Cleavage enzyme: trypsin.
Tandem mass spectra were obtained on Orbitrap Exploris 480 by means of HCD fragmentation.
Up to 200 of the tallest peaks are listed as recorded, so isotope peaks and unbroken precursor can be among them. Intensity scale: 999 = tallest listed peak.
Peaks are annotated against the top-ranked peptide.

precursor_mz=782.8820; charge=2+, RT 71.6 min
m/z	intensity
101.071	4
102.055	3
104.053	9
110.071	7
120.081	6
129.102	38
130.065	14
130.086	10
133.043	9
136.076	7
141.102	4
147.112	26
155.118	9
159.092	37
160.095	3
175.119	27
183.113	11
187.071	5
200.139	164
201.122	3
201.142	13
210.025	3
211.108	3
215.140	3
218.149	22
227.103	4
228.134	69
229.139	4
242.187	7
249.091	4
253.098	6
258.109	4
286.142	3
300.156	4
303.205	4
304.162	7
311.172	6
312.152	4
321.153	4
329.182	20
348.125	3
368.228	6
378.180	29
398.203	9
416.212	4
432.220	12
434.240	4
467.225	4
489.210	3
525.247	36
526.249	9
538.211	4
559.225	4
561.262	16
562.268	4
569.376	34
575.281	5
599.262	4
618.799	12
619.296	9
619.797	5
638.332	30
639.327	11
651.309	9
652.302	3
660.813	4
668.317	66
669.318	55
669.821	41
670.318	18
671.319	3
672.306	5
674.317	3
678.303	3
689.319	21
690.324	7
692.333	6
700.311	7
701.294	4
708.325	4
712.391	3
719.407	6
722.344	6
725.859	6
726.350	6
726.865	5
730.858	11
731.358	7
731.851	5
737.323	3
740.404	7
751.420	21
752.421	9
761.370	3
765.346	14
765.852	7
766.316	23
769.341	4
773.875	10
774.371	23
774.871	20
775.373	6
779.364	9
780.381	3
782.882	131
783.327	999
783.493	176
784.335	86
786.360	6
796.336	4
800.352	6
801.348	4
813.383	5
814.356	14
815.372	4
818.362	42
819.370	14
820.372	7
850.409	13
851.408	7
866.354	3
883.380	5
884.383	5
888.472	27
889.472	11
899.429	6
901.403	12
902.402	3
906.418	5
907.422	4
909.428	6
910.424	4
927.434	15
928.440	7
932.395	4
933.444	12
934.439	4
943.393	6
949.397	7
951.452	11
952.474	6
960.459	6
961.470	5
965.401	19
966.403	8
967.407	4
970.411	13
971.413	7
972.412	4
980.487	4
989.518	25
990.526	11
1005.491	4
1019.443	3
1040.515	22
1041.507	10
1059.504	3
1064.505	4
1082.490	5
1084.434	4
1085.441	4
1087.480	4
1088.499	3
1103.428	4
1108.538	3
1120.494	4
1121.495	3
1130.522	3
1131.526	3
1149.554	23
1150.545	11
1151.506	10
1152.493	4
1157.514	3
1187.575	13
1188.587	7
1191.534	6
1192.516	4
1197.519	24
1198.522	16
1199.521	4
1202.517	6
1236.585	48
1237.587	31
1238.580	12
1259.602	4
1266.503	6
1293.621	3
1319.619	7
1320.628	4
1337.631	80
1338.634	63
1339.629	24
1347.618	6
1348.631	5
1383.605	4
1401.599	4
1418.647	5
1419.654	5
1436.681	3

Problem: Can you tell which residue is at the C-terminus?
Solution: K = lysine.

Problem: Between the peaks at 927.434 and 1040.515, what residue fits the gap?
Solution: That is a gap of 113.081, so it matches leucine or isoleucine (L/I) (residue mass 113.084).

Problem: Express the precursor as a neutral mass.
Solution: Subtract 1.00728 from the m/z and multiply the result by 2: 1563.749 Da.

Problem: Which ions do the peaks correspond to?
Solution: 147.11 y1 +K, 218.15 y2 +A, 378.18 y3 +C(+57.02), 525.25 y4 +F, 638.33 y5 +L, 751.42 y6 +L, 888.47 y7 +H, 989.52 y8 +T, 1149.55 y9 +C(+57.02), 575.28 y9(2+), 1236.59 y10 +S, 618.80 y10(2+), 1337.63 y11 +T, 725.86 y12(2+) +I, 228.13 b2 +NI, 329.18 b3 +T, 416.21 b4 +S, 814.36 b7 +C(+57.02)TH, 927.43 b8 +L, 1040.52 b9 +L, 1187.58 b10 +F, 1347.62 b11 +C(+57.02), 674.32 b11(2+), 1418.65 b12 +A, 129.10 y1-H2O, 130.09 y1-NH3, 201.12 y2-NH3, 1319.62 y11-H2O, 660.81 y11-NH3(2+), 211.11 b2-NH3, 311.17 b3-H2O, 312.15 b3-NH3, 398.20 b4-H2O, 796.34 b7-H2O, 909.43 b8-H2O, 200.14 a2, 773.88 precursor-H2O(2+), 774.37 precursor-NH3(2+), 782.88 precursor(2+), 215.14 int(IT), 110.07 imm. H, 120.08 imm. F, 133.04 imm. C(cam), 201.14 a2 M+1, 229.14 b2 M+1, 526.25 y4 M+1, 619.30 y10(2+) M+1, 619.80 y10(2+) M+2, 752.42 y6 M+1, 774.87 precursor-NH3(2+) M+1, 775.37 precursor-NH3(2+) M+2, 889.47 y7 M+1, 910.42 b8-H2O M+1, 928.44 b8 M+1, 990.53 y8 M+1, 1188.59 b10 M+1, 1237.59 y10 M+1, 1238.58 y10 M+2, 1320.63 y11-H2O M+1, 1338.63 y11 M+1, 1339.63 y11 M+2, 1348.63 b11 M+1, 1419.65 b12 M+1

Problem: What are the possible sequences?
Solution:
- NITSC(+57.02)THLLFC(+57.02)AK - 99%
Probable co-eluting peptide: IGEVHDGAATMDWM(+15.99)EQEQER/3 at m/z 783.33, with 175.12 y1, 300.16 b3, 304.16 y2, 432.22 y3, 561.26 y4, 651.31 b6, 689.32 y5, 708.33 b7, 779.36 b8, 818.36 y6, 850.41 b9, 951.45 b10, 965.40 y7, 1082.49 b11, 1197.52 b12, 1266.50 y9, 1383.61 b13